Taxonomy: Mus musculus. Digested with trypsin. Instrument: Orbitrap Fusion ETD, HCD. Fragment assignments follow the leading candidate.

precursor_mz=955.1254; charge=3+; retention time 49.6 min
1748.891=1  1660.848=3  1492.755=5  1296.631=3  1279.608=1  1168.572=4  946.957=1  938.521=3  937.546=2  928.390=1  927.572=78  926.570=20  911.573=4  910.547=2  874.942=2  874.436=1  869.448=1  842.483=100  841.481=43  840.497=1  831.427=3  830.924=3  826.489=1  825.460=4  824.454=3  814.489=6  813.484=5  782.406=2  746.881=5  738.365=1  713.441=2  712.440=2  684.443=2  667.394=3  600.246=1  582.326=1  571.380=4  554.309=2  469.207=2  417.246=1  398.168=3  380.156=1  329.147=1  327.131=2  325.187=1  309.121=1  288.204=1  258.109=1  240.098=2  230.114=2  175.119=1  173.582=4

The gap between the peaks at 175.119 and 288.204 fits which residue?
For a gap of 113.085, the match is leucine or isoleucine (L/I), with residue mass 113.084.

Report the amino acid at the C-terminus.
Residue: arginine (R).

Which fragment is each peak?
175.119 y1 | 288.204 y2 | 417.246 y3 | 554.309 y4 | 667.394 y5 | 869.448 y7 | 1168.572 y10 | 1296.631 y11 | 1492.755 y13 | 746.881 y13++ | 1660.848 y15 | 830.924 y15++ | 874.436 y16++ | 258.109 b2 | 1279.608 y11-NH3 | 738.365 y13-NH3++ | 240.098 b2-H2O | 327.131 b3-H2O | 398.168 b4-H2O | 469.207 b5-H2O | 600.246 b6-H2O | 928.390 b9-H2O | 230.114 a2 | 831.427 y15++ isotope | 874.942 y16++ isotope

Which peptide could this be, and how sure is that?
1. EQSAAMAQEVASPAPVQGNQSDIHELR | 99%

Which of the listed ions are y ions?
y1, y2, y3, y4, y5, y7, y10, y11, y13, y15 and y16.

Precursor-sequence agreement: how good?
Compared with the calculated m/z (955.1262), the error amounts to -0.8 ppm.